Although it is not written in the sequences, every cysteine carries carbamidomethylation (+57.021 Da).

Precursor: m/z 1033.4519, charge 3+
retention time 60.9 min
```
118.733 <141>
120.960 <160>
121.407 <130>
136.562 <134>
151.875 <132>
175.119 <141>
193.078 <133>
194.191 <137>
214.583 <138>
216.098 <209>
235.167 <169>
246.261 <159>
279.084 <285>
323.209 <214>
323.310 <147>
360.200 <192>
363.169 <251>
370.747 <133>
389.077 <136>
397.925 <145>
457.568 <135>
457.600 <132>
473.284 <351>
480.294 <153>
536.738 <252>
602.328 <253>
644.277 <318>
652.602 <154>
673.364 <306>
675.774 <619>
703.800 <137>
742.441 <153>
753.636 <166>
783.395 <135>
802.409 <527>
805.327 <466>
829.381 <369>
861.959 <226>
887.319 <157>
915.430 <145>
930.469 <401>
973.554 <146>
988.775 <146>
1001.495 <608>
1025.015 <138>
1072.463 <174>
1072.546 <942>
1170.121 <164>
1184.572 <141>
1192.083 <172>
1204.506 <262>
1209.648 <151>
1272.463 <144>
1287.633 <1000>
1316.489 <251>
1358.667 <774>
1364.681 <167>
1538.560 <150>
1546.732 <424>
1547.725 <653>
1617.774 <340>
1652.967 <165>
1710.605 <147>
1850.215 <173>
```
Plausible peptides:
- RKQDDADQDMM[+15.9949]MAGMASQAAQEAEINAR | 55%
- RKQDDADQDM[+15.9949]MMAGMASQAAQEAEINAR | 40%
Same sequence; the site is what is uncertain.
Protein's organism: Homo sapiens; Precursor neutral mass: 3097.334 Da
What each peak is (best match):
```
118.733 <141> = none
120.960 <160> = none
121.407 <130> = none
136.562 <134> = none
151.875 <132> = none
175.119 <141> = y1
193.078 <133> = none
194.191 <137> = none
214.583 <138> = none
216.098 <209> = int SQ
235.167 <169> = none
246.261 <159> = none
279.084 <285> = int MM[+15.9949]
323.209 <214> = none
323.310 <147> = none
360.200 <192> = y3
363.169 <251> = none
370.747 <133> = none
389.077 <136> = none
397.925 <145> = none
457.568 <135> = none
457.600 <132> = none
473.284 <351> = y4
480.294 <153> = none
536.738 <252> = b9^2
602.328 <253> = y5
644.277 <318> = none
652.602 <154> = none
673.364 <306> = y6
675.774 <619> = b11^2
703.800 <137> = none
742.441 <153> = none
753.636 <166> = none
783.395 <135> = none
802.409 <527> = y7
805.327 <466> = b14^2
829.381 <369> = b7
861.959 <226> = none
887.319 <157> = none
915.430 <145> = none
930.469 <401> = y8
973.554 <146> = none
988.775 <146> = none
1001.495 <608> = y9
1025.015 <138> = none
1072.463 <174> = b9
1072.546 <942> = y10
1170.121 <164> = none
1184.572 <141> = none
1192.083 <172> = none
1204.506 <262> = b22-18^2
1209.648 <151> = none
1272.463 <144> = none
1287.633 <1000> = y12
1316.489 <251> = none
1358.667 <774> = y13
1364.681 <167> = none
1538.560 <150> = none
1546.732 <424> = y15
1547.725 <653> = y15 M+1
1617.774 <340> = y16
1652.967 <165> = none
1710.605 <147> = none
1850.215 <173> = none
```

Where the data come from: Sample species: Homo sapiens. Sample conditions: clinical group: histologically normal; time: adult; material: colon; extract: basic reversed-phase peptide fractionation; method: basic reversed-phase fractionation, LTQ Orbitrap Elite; fraction: 23. Enzymatic digestion was performed using trypsin. The data were collected using HCD fragmentation.